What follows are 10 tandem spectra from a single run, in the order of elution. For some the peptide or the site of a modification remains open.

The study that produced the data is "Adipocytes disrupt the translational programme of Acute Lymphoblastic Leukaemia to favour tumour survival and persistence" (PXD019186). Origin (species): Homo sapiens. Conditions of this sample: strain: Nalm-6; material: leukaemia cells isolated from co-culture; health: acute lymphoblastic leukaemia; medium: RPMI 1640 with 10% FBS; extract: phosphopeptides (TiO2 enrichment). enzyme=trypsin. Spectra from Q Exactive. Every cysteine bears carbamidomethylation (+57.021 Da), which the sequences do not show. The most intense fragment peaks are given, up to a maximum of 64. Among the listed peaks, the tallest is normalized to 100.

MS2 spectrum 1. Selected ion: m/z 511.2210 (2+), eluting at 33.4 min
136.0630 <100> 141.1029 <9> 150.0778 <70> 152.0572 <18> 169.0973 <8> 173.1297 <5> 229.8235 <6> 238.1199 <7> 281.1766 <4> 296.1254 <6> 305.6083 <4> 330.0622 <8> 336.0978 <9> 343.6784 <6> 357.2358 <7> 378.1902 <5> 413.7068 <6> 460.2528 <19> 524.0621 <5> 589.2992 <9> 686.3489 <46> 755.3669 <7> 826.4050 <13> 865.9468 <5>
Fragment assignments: 460.2528 = y4
Putative peptide: [Gln->pyro-Glu]-QS[Phospho]PVSSPTR
Probability correct: 0.40
Could also be: [Gln->pyro-Glu]-QSPVS[Phospho]SPTR (0.20)

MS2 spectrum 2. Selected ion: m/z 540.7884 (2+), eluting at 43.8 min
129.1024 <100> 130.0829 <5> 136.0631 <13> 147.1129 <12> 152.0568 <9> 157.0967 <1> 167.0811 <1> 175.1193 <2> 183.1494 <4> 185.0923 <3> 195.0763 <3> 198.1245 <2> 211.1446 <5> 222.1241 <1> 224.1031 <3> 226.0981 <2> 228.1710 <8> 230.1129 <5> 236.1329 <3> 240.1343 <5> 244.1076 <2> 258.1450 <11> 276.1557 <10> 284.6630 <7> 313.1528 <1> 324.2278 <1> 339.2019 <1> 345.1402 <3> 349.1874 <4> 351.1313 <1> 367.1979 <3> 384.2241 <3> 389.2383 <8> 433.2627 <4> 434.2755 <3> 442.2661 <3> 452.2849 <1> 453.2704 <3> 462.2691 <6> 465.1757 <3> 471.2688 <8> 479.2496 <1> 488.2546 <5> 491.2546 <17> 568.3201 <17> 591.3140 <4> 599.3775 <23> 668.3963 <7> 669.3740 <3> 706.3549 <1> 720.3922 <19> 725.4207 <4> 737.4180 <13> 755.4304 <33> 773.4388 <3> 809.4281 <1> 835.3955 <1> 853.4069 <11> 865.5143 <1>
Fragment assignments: 129.1024 = y1-H2O; 147.1129 = y1; 211.1446 = b2-NH3; 228.1710 = b2; 258.1450 = y2-H2O; 276.1557 = y2; 324.2278 = int PLI; 384.2241 = b4-H3PO4; 389.2383 = y3; 442.2661 = y8-H3PO4++; 453.2704 = int PLIE; 465.1757 = b4-NH3; 491.2546 = y8++; 599.3775 = y5; 668.3963 = y6-H3PO4; 755.4304 = y7-H3PO4; 835.3955 = y7-H2O; 853.4069 = y7
Putative peptide: VKSS[Phospho]PLIEK
Probability correct: 0.95
Could also be: VKS[Phospho]SPLIEK (0.05)
Modifications: phosphorylation on S4 | Theoretical neutral mass: 1079.5628 Da | Explained intensity: 60% | Protein match: CapZ-interacting protein (RCSD1, Q6JBY9) | Residues: 80-88

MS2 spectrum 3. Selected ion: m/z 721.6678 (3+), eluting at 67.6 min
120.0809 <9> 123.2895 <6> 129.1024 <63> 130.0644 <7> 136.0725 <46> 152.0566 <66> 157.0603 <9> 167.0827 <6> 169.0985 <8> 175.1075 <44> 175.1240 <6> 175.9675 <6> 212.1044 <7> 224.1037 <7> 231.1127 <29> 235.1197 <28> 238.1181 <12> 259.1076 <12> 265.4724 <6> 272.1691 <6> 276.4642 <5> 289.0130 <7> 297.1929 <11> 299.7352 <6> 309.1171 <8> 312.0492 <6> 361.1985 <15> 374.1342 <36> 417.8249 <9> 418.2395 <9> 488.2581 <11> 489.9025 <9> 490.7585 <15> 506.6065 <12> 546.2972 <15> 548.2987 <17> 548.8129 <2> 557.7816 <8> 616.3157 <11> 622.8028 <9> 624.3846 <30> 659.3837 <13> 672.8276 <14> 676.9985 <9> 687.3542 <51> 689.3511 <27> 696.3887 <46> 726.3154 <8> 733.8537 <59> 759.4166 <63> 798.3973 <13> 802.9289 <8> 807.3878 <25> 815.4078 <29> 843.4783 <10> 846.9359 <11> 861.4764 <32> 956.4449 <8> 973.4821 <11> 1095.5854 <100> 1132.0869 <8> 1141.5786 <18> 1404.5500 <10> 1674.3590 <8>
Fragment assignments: 120.0809 = imm F; 231.1127 = a2; 259.1076 = b2; 297.1929 = int PAK; 374.1342 = b3; 418.2395 = y4; 546.2972 = y5; 548.2987 = y10++; 659.3837 = y6; 696.3887 = y13++; 759.4166 = y15-H3PO4++; 802.9289 = y16-H3PO4++; 861.4764 = y8; 1095.5854 = y10
Putative peptide: [Gln->pyro-Glu]-QFDSSGS[Phospho]PAKPHTTLQVSGR
Probability correct: 0.98
Modifications: cyclisation to pyroglutamate on the N-terminus and phosphorylation on S7 | Theoretical neutral mass: 2161.9794 Da | Explained intensity: 33% | Protein match: Partner and localizer of BRCA2 (PALB2, Q86YC2) | Residues: 775-794

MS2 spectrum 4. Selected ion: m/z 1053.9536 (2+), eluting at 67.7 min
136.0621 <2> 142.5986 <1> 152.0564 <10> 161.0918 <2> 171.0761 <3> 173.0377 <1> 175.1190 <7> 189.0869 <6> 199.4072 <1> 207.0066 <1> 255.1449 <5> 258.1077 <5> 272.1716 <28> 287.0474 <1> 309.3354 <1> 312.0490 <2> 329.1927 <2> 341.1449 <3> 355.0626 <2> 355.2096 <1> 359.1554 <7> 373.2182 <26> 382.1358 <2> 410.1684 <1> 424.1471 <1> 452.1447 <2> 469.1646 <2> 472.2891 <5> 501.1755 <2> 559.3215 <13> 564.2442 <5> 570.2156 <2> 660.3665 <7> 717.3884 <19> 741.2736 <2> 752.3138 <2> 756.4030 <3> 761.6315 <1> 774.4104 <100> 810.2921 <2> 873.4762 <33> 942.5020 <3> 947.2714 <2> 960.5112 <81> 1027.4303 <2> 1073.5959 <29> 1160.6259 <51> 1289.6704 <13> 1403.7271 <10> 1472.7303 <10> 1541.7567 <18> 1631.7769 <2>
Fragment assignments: 161.0918 = a2; 171.0761 = b2-H2O; 175.1190 = y1; 189.0869 = b2; 255.1449 = y2-NH3; 258.1077 = b3-H2O; 272.1716 = y2; 355.2096 = y3-H2O; 359.1554 = b4-H2O; 373.2182 = y3; 472.2891 = y4; 559.3215 = y5; 660.3665 = y6; 717.3884 = y7; 756.4030 = y8-H2O; 774.4104 = y8; 873.4762 = y9; 942.5020 = y10-H2O; 960.5112 = y10; 1073.5959 = y11; 1160.6259 = y12; 1289.6704 = y13; 1472.7303 = y15-H3PO4
Putative peptide: TSSTCS[Phospho]NESLSVGGTSVTPR
Probability correct: 0.45
Could also be: TSS[Phospho]TCSNESLSVGGTSVTPR (0.35); TSST[Phospho]CSNESLSVGGTSVTPR (0.15)
Protein match: TBC1 domain family member 4 (TBC1D4, O60343) | Residues: 749-768

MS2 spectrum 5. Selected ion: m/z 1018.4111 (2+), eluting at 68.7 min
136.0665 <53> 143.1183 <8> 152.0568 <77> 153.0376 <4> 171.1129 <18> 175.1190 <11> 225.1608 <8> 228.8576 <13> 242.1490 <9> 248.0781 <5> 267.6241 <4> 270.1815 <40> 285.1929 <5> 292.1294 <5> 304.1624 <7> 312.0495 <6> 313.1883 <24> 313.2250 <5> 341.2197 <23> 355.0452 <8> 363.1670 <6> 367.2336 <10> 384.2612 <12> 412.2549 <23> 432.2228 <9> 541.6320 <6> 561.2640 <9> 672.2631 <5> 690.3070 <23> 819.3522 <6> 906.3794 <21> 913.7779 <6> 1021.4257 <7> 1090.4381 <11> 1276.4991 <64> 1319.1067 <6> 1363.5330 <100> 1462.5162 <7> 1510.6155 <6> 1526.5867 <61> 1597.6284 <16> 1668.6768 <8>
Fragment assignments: 143.1183 = a2; 171.1129 = b2; 175.1190 = y1; 242.1490 = int VAA; 270.1815 = b3; 304.1624 = y2; 313.2250 = a4; 341.2197 = b4; 384.2612 = a5; 412.2549 = b5; 432.2228 = y3; 561.2640 = y4; 690.3070 = y5; 819.3522 = y6; 906.3794 = y7; 1090.4381 = y9-H3PO4; 1276.4991 = y11-H3PO4; 1363.5330 = y12-H3PO4; 1526.5867 = y13-H3PO4; 1597.6284 = y14-H3PO4; 1668.6768 = y15-H3PO4
Putative peptide: GLVAAYSGES[Phospho]DSEEEQER
Probability correct: 0.99
Modifications: phosphorylation on S10 | Theoretical neutral mass: 2034.8055 Da | Explained intensity: 64% | Protein match: RNA-binding protein 10 (RBM10, P98175) | Residues: 727-744

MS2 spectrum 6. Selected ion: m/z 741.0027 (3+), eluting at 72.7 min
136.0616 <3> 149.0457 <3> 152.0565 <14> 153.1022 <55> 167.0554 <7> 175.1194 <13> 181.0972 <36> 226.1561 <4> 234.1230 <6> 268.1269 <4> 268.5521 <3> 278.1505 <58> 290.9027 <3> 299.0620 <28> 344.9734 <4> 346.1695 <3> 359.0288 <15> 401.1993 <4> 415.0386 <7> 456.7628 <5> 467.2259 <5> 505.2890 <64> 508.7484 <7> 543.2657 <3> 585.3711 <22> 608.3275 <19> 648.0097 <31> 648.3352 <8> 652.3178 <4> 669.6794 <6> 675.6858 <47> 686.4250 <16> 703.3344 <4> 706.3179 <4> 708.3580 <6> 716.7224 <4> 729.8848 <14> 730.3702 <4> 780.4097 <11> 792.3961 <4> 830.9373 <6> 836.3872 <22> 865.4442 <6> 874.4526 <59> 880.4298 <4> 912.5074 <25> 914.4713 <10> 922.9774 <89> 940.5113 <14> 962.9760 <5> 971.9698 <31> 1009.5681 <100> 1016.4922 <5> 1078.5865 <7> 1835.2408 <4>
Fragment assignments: 175.1194 = y1; 181.0972 = b2-H3PO4; 278.1505 = b3-H3PO4; 456.7628 = y8++; 505.2890 = y9++; 585.3711 = y5; 608.3275 = y11-H3PO4++; 686.4250 = y6; 729.8848 = y14-H3PO4++; 780.4097 = y15-H3PO4++; 830.9373 = y16-H3PO4++; 874.4526 = y17-H3PO4++; 912.5074 = y8; 922.9774 = y18-H3PO4++; 971.9698 = y18++; 1009.5681 = y9; 1078.5865 = y10-H3PO4
Putative peptide: T[Phospho]PPSTTVGSHS[Phospho]PPETPVLTR
Probability correct: 0.98
Modifications: phosphorylation on T1 and phosphorylation on S11 | Theoretical neutral mass: 2219.9865 Da | Explained intensity: 61% | Protein match: MYND-type zinc finger-containing chromatin reader ZMYND8 (ZMYND8, Q9ULU4) | Residues: 746-765

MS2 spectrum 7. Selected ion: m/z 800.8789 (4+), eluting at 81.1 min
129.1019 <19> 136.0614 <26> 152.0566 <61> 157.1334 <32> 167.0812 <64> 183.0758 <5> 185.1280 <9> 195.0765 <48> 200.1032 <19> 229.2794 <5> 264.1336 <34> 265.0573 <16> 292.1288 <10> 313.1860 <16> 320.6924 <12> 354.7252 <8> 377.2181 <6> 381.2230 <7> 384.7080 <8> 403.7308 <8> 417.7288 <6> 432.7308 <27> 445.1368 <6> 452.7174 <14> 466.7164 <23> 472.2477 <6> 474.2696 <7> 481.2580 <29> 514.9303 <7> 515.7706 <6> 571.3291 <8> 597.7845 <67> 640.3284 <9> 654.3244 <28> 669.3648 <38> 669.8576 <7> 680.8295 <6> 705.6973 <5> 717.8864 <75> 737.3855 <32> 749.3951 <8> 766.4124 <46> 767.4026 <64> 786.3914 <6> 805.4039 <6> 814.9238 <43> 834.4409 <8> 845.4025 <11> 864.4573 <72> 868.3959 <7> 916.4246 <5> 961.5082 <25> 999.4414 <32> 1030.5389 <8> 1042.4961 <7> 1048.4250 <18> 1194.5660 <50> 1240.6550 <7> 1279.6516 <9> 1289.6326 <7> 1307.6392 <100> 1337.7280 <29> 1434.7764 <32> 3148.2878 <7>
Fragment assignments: 129.1019 = y1-H2O; 265.0573 = int PS[Phospho]; 381.2230 = y3; 432.7308 = y8++; 472.2477 = y9-H2O++; 481.2580 = y9++; 515.7706 = y10-H3PO4++; 597.7845 = b10++; 654.3244 = b11++; 669.3648 = y13-H3PO4++; 717.8864 = y14-H3PO4++; 749.3951 = y7-H2O; 766.4124 = y15-H3PO4++; 767.4026 = y7; 864.4573 = y8; 961.5082 = y9; 1030.5389 = y10-H3PO4; 1194.5660 = b10; 1240.6550 = y12-H3PO4; 1279.6516 = a11; 1289.6326 = b11-H2O; 1307.6392 = b11; 1337.7280 = y13-H3PO4; 1434.7764 = y14-H3PO4
Putative peptide: VKEVHDELEDLPS[Phospho]PPPPLS[Phospho]PPPTTSPHK
Probability correct: 0.90
Modifications: phosphorylation on S13 and phosphorylation on S19 | Theoretical neutral mass: 3199.4880 Da | Explained intensity: 54% | Protein match: Gephyrin (GPHN, Q9NQX3) | Residues: 176-203

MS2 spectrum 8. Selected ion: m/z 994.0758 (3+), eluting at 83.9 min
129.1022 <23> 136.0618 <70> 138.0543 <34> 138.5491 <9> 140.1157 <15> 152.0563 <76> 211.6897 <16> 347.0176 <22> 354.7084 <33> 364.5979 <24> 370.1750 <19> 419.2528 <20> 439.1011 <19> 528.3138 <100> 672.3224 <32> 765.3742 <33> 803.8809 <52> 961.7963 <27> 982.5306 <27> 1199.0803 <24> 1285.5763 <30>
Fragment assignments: 129.1022 = y1-H2O; 370.1750 = int PSGQ; 528.3138 = y5; 672.3224 = y12++; 803.8809 = y15-H3PO4++; 982.5306 = y9
Putative peptide: M[Oxidation]AESPCSPSGQQPPS[Phospho]PPS[Phospho]PDELPANVK
Probability correct: 0.50

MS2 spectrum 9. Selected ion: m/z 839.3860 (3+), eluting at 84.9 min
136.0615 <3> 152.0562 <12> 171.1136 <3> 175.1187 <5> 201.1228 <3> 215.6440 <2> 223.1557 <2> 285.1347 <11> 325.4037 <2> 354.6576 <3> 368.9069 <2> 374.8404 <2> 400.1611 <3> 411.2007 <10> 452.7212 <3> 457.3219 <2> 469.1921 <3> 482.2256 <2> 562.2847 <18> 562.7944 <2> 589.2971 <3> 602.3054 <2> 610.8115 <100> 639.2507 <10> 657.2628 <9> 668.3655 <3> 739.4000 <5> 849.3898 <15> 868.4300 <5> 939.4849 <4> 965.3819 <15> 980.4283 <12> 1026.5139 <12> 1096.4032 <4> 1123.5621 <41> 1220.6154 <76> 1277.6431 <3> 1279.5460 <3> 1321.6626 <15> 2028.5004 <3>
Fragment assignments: 171.1136 = int AV; 175.1187 = y1; 201.1228 = int VT; 285.1347 = b2; 400.1611 = b3; 482.2256 = int PPSAE; 562.2847 = y10++; 610.8115 = y11++; 657.2628 = b6-H3PO4; 668.3655 = y5; 739.4000 = y6; 939.4849 = y8; 965.3819 = b8; 1026.5139 = y9; 1123.5621 = y10; 1220.6154 = y11; 1321.6626 = y12
Putative peptide: FHDTSS[Phospho]PLMVTPPSAEAHWAVR
Probability correct: 0.65
Could also be: FHDTS[Phospho]SPLMVTPPSAEAHWAVR (0.25); FHDT[Phospho]SSPLMVTPPSAEAHWAVR (0.10)
Protein match: Epidermal growth factor receptor substrate 15-like 1 (EPS15L1, Q9UBC2) | Residues: 103-124

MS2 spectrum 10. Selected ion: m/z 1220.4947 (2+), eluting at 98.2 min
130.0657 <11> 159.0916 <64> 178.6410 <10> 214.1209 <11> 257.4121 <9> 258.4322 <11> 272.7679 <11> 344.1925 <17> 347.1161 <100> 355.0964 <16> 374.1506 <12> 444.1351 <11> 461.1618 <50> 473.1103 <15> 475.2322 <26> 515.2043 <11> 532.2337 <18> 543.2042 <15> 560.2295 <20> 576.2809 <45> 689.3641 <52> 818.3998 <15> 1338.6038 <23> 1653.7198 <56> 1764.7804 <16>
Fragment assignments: 159.0916 = imm W; 344.1925 = y3-H3PO4; 347.1161 = b2; 374.1506 = int CNV; 444.1351 = b3-NH3; 461.1618 = b3; 475.2322 = y4-H3PO4; 532.2337 = a4; 543.2042 = b4-NH3; 560.2295 = b4; 576.2809 = y5-H3PO4; 689.3641 = y6-H3PO4; 818.3998 = y7-H3PO4; 1338.6038 = y11-H3PO4
Putative peptide: WCNVQSTQDEFEELTMS[Phospho]QK
Probability correct: 0.98
Modifications: phosphorylation on S17 | Theoretical neutral mass: 2438.9760 Da | Explained intensity: 73% | Protein match: Deoxycytidine kinase (DCK, P27707) | Residues: 58-76